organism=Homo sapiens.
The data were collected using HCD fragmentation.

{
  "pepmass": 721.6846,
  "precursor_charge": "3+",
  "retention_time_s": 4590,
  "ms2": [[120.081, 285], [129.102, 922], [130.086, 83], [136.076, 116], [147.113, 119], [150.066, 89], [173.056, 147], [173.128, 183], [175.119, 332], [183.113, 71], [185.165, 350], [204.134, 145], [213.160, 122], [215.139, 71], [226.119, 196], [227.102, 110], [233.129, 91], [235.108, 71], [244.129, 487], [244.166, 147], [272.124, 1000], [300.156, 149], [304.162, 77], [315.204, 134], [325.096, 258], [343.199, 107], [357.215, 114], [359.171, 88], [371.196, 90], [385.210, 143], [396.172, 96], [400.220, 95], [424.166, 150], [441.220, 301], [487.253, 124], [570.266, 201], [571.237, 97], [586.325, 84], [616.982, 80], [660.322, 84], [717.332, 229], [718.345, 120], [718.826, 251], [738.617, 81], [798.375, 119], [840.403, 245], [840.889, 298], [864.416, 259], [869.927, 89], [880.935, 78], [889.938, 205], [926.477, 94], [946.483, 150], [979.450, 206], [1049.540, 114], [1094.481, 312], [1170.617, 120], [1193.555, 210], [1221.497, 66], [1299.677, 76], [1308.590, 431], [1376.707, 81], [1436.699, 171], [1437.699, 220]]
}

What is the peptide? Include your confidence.
DGVIVSGVKDVDDFFEHER
Confidence: 0.99

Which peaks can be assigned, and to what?
120.081 Imm-F, 173.056 b(2)+, 175.119 y(1)+, 244.129 a(3)+, 272.124 b(3)+, 304.162 y(2)+, 343.199 int. VKD, 357.215 a(4)+, 359.171 y(5)++, 385.210 b(4)+, 400.220 int. GVKD, 441.220 y(3)+, 570.266 y(4)+, 717.332 y(5)+, 718.826 y(11)++

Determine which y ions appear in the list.
y1, y2, y3, y4, y5 and y11.